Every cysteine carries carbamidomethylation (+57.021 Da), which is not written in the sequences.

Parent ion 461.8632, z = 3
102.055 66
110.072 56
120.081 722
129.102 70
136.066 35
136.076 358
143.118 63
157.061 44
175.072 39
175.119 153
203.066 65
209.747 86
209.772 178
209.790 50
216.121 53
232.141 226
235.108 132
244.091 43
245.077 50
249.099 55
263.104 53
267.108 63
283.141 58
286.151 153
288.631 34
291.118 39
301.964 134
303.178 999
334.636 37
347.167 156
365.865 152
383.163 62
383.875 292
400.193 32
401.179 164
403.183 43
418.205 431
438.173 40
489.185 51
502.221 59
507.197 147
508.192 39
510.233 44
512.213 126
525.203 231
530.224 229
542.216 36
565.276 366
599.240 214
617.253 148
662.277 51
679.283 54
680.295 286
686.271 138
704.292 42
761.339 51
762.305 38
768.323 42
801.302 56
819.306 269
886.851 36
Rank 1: ERDESSDFDQR [99%]
Modified residues: none
Calculated mass: 1382.5699 Da
Matched intensity: 62%
Bonds covered: 9 of 10
Measured neutral mass: 1382.568 Da
Interpreted peaks: 102.06 -> a1 | 120.08 -> immonium F | 157.06 -> internal SS-H2O | 175.07 -> internal SS | 175.12 -> y1 | 203.07 -> internal SD | 235.11 -> internal DF-CO | 244.09 -> internal DQ | 245.08 -> internal DE | 263.10 -> internal DF | 283.14 -> y4^2+ | 286.15 -> b2 | 303.18 -> y2 | 383.16 -> b3-H2O | 400.19 -> y3-H2O | 401.18 -> b3 | 418.21 -> y3 | 512.21 -> b4-H2O | 530.22 -> b4 | 565.28 -> y4 | 599.24 -> b5-H2O | 617.25 -> b5 | 680.30 -> y5 | 686.27 -> b6-H2O | 704.29 -> b6 | 801.30 -> b7-H2O | 819.31 -> b7

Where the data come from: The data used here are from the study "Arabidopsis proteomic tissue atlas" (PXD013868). Sample from Arabidopsis thaliana. Sample conditions: strain: Columbia-0; genotype: wild type. The proteins had been digested by trypsin. Fragment spectra were generated by HCD and measured on Q Exactive HF.